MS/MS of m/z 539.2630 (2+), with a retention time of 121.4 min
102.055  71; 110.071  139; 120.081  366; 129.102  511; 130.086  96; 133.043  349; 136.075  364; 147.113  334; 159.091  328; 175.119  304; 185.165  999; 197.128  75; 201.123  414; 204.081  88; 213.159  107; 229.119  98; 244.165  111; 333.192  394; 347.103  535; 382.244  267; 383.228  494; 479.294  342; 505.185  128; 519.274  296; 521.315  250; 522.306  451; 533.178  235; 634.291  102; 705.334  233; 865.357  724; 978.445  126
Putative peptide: VLC(+57.02)ADWWK (0.99)
Modified residues: carbamidomethylation on C3
Calculated monoisotopic mass: 1076.5113 Da
Mass error: +0.1 ppm
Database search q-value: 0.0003
Neutral mass: 1076.511 Da
Order not shown by the fragments: none
Peak identities: [(129.102, "y1-H2O"), (130.086, "y1-NH3"), (133.043, "imm C(cam)"), (147.113, "y1"), (159.091, "imm W"), (185.165, "a2"), (213.159, "b2"), (333.192, "y2"), (347.103, "int. C(+57.02)AD"), (519.274, "y3"), (533.178, "int. C(+57.02)ADW"), (634.291, "y4"), (705.334, "y5"), (865.357, "y6"), (978.445, "y7")]

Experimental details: Proteins were digested with trypsin. Spectra from Q Exactive.